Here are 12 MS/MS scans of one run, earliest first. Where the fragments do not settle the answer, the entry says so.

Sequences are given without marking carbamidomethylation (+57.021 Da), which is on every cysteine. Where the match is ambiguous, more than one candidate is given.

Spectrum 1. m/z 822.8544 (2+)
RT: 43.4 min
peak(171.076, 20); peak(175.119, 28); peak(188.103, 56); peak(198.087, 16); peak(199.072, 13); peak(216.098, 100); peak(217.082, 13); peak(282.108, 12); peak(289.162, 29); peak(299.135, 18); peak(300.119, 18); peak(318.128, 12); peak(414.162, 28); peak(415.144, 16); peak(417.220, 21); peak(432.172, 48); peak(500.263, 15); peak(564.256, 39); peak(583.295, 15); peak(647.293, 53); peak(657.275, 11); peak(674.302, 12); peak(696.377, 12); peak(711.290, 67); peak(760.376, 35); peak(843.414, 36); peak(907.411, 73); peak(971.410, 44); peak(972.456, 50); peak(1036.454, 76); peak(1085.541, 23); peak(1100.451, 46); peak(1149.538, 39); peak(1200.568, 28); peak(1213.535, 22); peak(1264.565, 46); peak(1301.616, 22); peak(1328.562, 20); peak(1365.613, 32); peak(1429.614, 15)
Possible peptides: {"NTTDLEMIM[Dioxidation]M[Oxidation]QNR": "low, 45%", "NTTDLEM[Dioxidation]IMM[Oxidation]QNR": "low, 40%"}
Localization is not certain.
Observed mass: 1643.694 Da
Fragment ions for the leading candidate: 175.119 -> y1+ | 188.103 -> a2+ | 198.087 -> b2-H2O+ | 199.072 -> b2-NH3+ | 216.098 -> b2+ | 217.082 -> internal TD | 289.162 -> y2+ | 299.135 -> b3-H2O+ | 300.119 -> b3-NH3+ | 318.128 -> internal TTD | 414.162 -> b4-H2O+ | 415.144 -> b4-NH3+ | 417.220 -> y3+ | 432.172 -> b4+ | 564.256 -> y4+ | 657.275 -> b6-NH3+ | 674.302 -> b6+ | 907.411 -> y7-CH4SO+ | 971.410 -> y7+ | 1036.454 -> y8-CH4SO+ | 1100.451 -> y8+ | 1149.538 -> y9-CH4SO+ | 1213.535 -> y9+ | 1264.565 -> y10-CH4SO+ | 1328.562 -> y10+ | 1365.613 -> y11-CH4SO+ | 1429.614 -> y11+

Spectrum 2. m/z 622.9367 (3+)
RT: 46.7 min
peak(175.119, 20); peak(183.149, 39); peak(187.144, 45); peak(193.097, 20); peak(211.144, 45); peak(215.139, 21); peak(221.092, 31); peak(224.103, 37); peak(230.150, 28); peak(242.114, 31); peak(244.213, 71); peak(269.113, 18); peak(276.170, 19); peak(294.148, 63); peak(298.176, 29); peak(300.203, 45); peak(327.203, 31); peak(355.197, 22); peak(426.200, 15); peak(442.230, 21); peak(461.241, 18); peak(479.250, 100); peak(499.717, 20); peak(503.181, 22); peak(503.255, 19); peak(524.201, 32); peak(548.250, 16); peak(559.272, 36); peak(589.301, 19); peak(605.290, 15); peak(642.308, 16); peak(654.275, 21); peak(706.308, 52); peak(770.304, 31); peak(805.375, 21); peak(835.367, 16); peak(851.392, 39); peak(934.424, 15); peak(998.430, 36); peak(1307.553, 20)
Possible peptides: {"YGFKPEEM[Oxidation]VM[Dioxidation]VDDMK": "very low, 25%", "YGFKPEEM[Oxidation]VMVDDM[Dioxidation]K": "very low, 10%"}
Localization is not certain.
Observed mass: 1865.788 Da
Fragment ions for the leading candidate: 193.097 -> a2+ | 221.092 -> b2+ | 426.200 -> b7++ | 499.717 -> b8++ | 770.304 -> y6+ | 851.392 -> b7+ | 934.424 -> b8-CH4SO+ | 998.430 -> b8+ | 1307.553 -> y11-CH4SO+

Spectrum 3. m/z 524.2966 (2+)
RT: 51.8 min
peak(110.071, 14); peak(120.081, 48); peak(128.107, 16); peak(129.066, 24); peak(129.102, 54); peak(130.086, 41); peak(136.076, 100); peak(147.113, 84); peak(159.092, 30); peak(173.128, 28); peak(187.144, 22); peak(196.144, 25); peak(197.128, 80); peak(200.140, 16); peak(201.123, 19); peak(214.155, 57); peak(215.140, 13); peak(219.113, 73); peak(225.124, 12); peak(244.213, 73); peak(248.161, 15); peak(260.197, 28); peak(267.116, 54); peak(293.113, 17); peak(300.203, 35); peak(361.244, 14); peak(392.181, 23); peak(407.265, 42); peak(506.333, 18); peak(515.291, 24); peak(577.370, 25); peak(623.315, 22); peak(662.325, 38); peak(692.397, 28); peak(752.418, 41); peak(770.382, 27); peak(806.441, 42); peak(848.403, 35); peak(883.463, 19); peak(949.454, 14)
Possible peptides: {"QINN[Deamidated]AVFIK": "high, 95%"}
Modified residues: deamidation on N4
Intensity explained: 41%
Observed mass: 1046.579 Da
Fragment ions: 120.081 -> imm(F) | 129.102 -> y1-H2O+ | 130.086 -> y1-NH3+ | 147.113 -> y1+ | 214.155 -> a2+ | 225.124 -> b2-NH3+ | 260.197 -> y2+ | 407.265 -> y3+ | 506.333 -> y4+ | 515.291 -> precursor-H2O++ | 577.370 -> y5+ | 623.315 -> b6-H2O+ | 692.397 -> y6+ | 770.382 -> b7-H2O+ | 806.441 -> y7+ | 883.463 -> b8-H2O+

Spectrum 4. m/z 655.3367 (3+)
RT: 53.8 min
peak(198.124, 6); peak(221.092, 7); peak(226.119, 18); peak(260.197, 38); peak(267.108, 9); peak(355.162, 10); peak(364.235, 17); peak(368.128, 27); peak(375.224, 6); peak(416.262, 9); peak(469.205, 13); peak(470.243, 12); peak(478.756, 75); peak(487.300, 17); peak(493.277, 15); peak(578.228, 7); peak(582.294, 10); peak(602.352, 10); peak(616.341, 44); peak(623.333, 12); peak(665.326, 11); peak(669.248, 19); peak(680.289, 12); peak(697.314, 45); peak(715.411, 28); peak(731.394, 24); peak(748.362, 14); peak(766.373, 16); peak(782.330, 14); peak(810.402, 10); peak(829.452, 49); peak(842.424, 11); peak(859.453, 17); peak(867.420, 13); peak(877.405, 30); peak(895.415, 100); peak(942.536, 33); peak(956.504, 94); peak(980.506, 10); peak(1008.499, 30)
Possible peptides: {"IIHEN[Deamidated]GTEIPQENIDIK": "high, 95%"}
Modified residues: deamidation on N5
Intensity explained: 68%
Source protein: Actin binding protein, putative (EHI_104390, C4LZ50)
Observed mass: 1962.988 Da
Fragment ions: 198.124 -> internal PQ-CO | 226.119 -> internal PQ | 260.197 -> y2+ | 267.108 -> internal HE | 355.162 -> internal PQE | 364.235 -> b3+ | 375.224 -> y3+ | 469.205 -> internal PQEN | 470.243 -> y8-NH3++ | 478.756 -> y8++ | 493.277 -> b4+ | 602.352 -> y5+ | 665.326 -> b6+ | 697.314 -> internal PQENID | 731.394 -> y6+ | 748.362 -> b7-H2O+ | 766.373 -> b7+ | 842.424 -> y7-NH3+ | 859.453 -> y7+ | 867.420 -> a8+ | 877.405 -> b8-H2O+ | 895.415 -> b8+ | 956.504 -> y8+ | 980.506 -> a9+ | 1008.499 -> b9+

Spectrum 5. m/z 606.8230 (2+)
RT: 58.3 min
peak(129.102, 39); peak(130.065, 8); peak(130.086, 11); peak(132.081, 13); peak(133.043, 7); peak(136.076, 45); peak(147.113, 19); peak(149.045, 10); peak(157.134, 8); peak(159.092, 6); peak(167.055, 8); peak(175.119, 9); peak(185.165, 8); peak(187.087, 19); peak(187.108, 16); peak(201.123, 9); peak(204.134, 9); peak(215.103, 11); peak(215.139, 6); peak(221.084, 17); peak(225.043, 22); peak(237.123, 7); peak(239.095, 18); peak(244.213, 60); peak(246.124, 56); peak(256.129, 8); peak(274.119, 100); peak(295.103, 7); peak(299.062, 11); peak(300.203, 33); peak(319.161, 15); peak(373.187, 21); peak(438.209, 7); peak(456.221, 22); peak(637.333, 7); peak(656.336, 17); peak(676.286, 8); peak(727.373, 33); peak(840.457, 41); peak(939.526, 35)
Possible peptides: {"SWVLASLHN[Deamidated]GK": "very high, 99%"}
Modified residues: deamidation on N9
Intensity explained: 57%
Source protein: Coatomer alpha subunit, putative (EHI_088090, A0A8U0WPY0)
Observed mass: 1211.631 Da
Fragment ions: 129.102 -> y1-H2O+ | 130.086 -> y1-NH3+ | 147.113 -> y1+ | 159.092 -> imm(W) | 187.108 -> y2-NH3+ | 201.123 -> internal SL | 204.134 -> y2+ | 246.124 -> a2+ | 274.119 -> b2+ | 319.161 -> y3+ | 373.187 -> b3+ | 438.209 -> y4-H2O+ | 456.221 -> y4+ | 656.336 -> y6+ | 727.373 -> y7+ | 840.457 -> y8+ | 939.526 -> y9+

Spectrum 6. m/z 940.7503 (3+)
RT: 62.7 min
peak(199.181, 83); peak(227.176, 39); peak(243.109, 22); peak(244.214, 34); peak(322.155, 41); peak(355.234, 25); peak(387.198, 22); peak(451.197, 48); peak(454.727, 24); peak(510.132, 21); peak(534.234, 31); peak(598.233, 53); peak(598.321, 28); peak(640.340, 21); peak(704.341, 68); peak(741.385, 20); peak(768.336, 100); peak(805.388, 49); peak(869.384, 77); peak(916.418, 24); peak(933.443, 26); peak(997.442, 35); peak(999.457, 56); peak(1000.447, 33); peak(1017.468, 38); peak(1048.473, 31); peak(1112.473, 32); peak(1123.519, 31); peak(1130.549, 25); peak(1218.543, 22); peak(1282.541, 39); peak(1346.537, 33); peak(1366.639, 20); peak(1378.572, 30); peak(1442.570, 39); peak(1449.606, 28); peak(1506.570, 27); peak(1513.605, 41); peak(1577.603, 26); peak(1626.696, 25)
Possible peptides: {"LIQNESACTILACSM[Oxidation]DQTGLMEM[Dioxidation]R": "low, 50%", "LIQNESACTILACSM[Oxidation]DQTGLM[Dioxidation]EMR": "very low, 35%"}
Localization is not certain.
Source protein: Protein transport protein SEC23 (EHI_008730, A0A8U0WPW4)
Observed mass: 2819.229 Da
Fragment ions for the leading candidate: 199.181 -> a2+ | 227.176 -> b2+ | 243.109 -> internal QN | 355.234 -> b3+ | 510.132 -> internal CSM[Oxidation]D | 598.233 -> y4+ | 598.321 -> b5+ | 768.336 -> y6+ | 869.384 -> y7+ | 916.418 -> b8+ | 997.442 -> y8+ | 999.457 -> b9-H2O+ | 1000.447 -> b9-NH3+ | 1017.468 -> b9+ | 1112.473 -> y9+ | 1130.549 -> b10+ | 1282.541 -> y11-CH4SO+ | 1346.537 -> y11+ | 1442.570 -> y12-CH4SO+ | 1506.570 -> y12+ | 1513.605 -> y13-CH4SO+ | 1577.603 -> y13+ | 1626.696 -> y14-CH4SO+

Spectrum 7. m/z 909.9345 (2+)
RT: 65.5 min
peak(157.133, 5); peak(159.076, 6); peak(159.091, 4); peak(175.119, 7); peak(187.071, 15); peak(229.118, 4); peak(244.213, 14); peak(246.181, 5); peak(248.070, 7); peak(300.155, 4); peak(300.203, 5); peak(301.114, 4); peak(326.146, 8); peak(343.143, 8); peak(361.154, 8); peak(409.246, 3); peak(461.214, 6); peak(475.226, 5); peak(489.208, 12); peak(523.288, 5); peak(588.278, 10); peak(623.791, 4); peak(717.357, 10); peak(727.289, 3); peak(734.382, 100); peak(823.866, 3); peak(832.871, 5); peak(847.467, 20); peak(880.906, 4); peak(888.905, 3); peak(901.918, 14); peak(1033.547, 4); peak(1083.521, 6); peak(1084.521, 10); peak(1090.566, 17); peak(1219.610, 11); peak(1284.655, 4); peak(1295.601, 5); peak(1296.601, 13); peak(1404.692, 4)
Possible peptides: {"GELN[Deamidated]GQEGWIPNNYVK": "very high, 98%"}
Modified residues: deamidation on N4
Intensity explained: 64%
Source protein: Unconventional myosin IB (EHI_110810, C4LUC7)
Observed mass: 1817.854 Da
Fragment ions: 159.076 -> a2+ | 159.091 -> imm(W) | 187.071 -> b2+ | 229.118 -> internal LN[Deamidated] | 246.181 -> y2+ | 300.155 -> b3+ | 301.114 -> internal N[Deamidated]GQ | 326.146 -> internal PNN | 409.246 -> y3+ | 489.208 -> internal PNNY | 523.288 -> y4+ | 588.278 -> internal PNNYV | 717.357 -> y6-NH3+ | 734.382 -> y6+ | 847.467 -> y7+ | 1033.547 -> y8+ | 1090.566 -> y9+ | 1219.610 -> y10+ | 1404.692 -> y12+

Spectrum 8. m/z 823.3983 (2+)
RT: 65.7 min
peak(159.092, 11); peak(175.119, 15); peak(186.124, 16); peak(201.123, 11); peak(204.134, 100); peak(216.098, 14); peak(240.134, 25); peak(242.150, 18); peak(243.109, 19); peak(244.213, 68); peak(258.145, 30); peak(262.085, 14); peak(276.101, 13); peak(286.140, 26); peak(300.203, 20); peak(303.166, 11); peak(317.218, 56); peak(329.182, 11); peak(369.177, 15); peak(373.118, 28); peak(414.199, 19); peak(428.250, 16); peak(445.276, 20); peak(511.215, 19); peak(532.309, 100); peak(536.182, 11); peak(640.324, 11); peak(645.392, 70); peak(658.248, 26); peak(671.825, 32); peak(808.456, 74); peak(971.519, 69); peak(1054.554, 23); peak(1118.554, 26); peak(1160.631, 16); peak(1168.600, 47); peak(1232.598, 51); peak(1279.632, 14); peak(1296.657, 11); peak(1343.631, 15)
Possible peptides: {"N[Deamidated]GIQNM[Oxidation]YYLSQLGK": "high, 95%"}
Modified residues: deamidation on N1 and oxidation on M6
Intensity explained: 78%
Source protein: Transmembrane protein (EHI_153160, C4LSA8)
Observed mass: 1644.782 Da
Fragment ions: 186.124 -> y2-H2O+ | 201.123 -> internal LS | 204.134 -> y2+ | 216.098 -> internal SQ | 242.150 -> internal IQ | 243.109 -> internal QN | 258.145 -> a3+ | 262.085 -> internal NM[Oxidation] | 286.140 -> b3+ | 317.218 -> y3+ | 329.182 -> internal LSQ | 414.199 -> b4+ | 428.250 -> y4-NH3+ | 445.276 -> y4+ | 511.215 -> b5-NH3+ | 532.309 -> y5+ | 645.392 -> y6+ | 658.248 -> b6-NH3+ | 671.825 -> y11-H2O++ | 808.456 -> y7+ | 971.519 -> y8+ | 1054.554 -> y9-CH4SO+ | 1118.554 -> y9+ | 1168.600 -> y10-CH4SO+ | 1232.598 -> y10+ | 1296.657 -> y11-CH4SO+ | 1343.631 -> y11-NH3+

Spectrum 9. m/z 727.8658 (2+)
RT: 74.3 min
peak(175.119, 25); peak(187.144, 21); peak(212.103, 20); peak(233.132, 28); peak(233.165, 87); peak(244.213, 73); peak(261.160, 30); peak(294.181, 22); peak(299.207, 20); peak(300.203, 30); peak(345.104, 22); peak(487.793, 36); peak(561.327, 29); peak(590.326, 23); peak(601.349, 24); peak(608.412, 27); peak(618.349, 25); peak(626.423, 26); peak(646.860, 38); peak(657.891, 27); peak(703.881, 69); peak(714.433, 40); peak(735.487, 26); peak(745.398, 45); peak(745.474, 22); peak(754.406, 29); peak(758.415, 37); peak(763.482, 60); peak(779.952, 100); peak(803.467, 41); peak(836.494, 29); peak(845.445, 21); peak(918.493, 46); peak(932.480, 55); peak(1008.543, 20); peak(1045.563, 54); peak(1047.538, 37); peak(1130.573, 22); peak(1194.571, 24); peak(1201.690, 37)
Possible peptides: {"FIM[Oxidation]EN[Deamidated]GPIELFK": "high, 85%"}
Modified residues: oxidation on M3 and deamidation on N5
Intensity explained: 21%
Observed mass: 1453.717 Da
Fragment ions: 233.165 -> a2+ | 261.160 -> b2+ | 294.181 -> y2+ | 803.467 -> y7+ | 918.493 -> y8+ | 1047.538 -> y9+ | 1130.573 -> y10-CH4SO+ | 1194.571 -> y10+

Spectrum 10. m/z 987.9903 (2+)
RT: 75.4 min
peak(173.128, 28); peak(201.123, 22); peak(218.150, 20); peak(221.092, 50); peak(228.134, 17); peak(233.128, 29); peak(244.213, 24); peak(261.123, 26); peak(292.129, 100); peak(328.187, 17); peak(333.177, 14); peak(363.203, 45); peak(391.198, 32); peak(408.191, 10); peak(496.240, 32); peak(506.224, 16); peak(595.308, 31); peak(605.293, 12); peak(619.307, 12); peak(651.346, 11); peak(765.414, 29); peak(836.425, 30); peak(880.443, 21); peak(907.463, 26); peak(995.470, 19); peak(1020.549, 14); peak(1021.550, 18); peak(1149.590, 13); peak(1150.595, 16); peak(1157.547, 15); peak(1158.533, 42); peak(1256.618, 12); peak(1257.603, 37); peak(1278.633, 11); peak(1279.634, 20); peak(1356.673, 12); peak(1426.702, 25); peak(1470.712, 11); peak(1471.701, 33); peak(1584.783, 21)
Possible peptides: {"YGAVIDVVYDN[Deamidated]GIVYDAK": "very high, 99%"}
Modified residues: deamidation on N11
Intensity explained: 62%
Source protein: 60S acidic ribosomal protein P0 (EHI_090400, B1N2Z3)
Observed mass: 1973.966 Da
Fragment ions: 201.123 -> y2-NH3+ | 218.150 -> y2+ | 221.092 -> b2+ | 228.134 -> internal GAV | 292.129 -> b3+ | 328.187 -> internal VID | 333.177 -> y3+ | 363.203 -> a4+ | 391.198 -> b4+ | 496.240 -> y4+ | 595.308 -> y5+ | 619.307 -> b6+ | 765.414 -> y7+ | 880.443 -> y8+ | 995.470 -> y9+ | 1158.533 -> y10+ | 1257.603 -> y11+ | 1356.673 -> y12+ | 1471.701 -> y13+ | 1584.783 -> y14+

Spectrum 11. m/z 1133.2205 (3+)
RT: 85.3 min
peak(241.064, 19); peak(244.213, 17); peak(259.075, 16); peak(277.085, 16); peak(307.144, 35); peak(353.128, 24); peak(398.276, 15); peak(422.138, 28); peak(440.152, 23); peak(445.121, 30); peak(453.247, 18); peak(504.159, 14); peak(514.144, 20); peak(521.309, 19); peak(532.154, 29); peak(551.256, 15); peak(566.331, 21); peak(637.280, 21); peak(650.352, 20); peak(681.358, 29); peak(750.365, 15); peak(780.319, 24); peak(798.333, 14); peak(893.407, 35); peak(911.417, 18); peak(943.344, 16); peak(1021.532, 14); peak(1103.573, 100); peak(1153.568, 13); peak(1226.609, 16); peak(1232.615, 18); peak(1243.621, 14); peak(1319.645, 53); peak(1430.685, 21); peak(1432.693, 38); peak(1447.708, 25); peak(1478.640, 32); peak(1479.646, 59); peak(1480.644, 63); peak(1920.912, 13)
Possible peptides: {"EM[Oxidation]YLSGTIPGAINIDASSIQSEPENIENFIK with an M+1 precursor": "high, 85%"}
Modified residues: oxidation on M2
Intensity explained: 48%
Source protein: Rhodanese domain-containing protein (EHI_177300, C4LY34)
Observed mass: 3396.640 Da (M+1 peak)
Fragment ions: 259.075 -> b2-H2O+ | 277.085 -> b2+ | 422.138 -> b3-H2O+ | 440.152 -> b3+ | 453.247 -> internal PGAIN | 521.309 -> y4+ | 566.331 -> internal PGAINI | 650.352 -> y5+ | 780.319 -> b7-H2O+ | 798.333 -> b7+ | 893.407 -> b8-H2O+ | 911.417 -> b8+ | 1103.573 -> y9+ | 1232.615 -> y10+ | 1243.621 -> y23++ | 1319.645 -> y11+ | 1430.685 -> y12-NH3+ | 1447.708 -> y12+ | 1920.912 -> y17+

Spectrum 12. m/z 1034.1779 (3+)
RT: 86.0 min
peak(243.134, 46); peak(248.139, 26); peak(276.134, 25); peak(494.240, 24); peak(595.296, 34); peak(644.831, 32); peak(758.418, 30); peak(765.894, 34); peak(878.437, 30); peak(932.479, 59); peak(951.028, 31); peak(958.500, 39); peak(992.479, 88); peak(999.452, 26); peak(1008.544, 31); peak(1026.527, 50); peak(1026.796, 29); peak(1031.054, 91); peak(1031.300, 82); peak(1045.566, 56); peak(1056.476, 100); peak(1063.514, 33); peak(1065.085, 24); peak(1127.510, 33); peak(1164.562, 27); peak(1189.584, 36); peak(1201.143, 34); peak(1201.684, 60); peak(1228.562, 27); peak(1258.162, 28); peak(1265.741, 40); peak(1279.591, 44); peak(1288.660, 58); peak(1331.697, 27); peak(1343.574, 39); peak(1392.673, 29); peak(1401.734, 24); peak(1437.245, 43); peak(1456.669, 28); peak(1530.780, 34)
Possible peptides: {"KQLDLDGQQYVLEILDTAGTEQFTAM[Oxidation]R with an M+1 precursor": "high, 90%"}
Modified residues: oxidation on M26
Intensity explained: 47%
Observed mass: 3099.512 Da (M+1 peak)
Fragment ions: 494.240 -> y4+ | 595.296 -> b10++ | 644.831 -> b11++ | 765.894 -> b13++ | 992.479 -> y9-CH4SO+ | 999.452 -> y8+ | 1026.527 -> b9+ | 1056.476 -> y9+ | 1063.514 -> y10-CH4SO+ | 1127.510 -> y10+ | 1164.562 -> y11-CH4SO+ | 1189.584 -> b10+ | 1228.562 -> y11+ | 1279.591 -> y12-CH4SO+ | 1288.660 -> b11+ | 1392.673 -> y13-CH4SO+ | 1401.734 -> b12+ | 1456.669 -> y13+ | 1530.780 -> b13+

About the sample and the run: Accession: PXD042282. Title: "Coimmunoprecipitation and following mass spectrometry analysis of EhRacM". Sample origin: Entamoeba histolytica HM-1:IMSS. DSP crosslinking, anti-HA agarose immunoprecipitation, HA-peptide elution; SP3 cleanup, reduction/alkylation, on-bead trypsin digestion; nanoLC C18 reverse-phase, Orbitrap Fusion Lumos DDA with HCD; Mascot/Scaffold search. Conditions of this sample: strain: HM-1:IMSS; material: trophozoites; genotype: empty vector (pEhEx-HA mock); treatment: DSP crosslinking; medium: BIS medium; extract: anti-HA co-immunoprecipitation eluate. Protease: trypsin. The mass spectrometer used for acquisition was Orbitrap Fusion Lumos.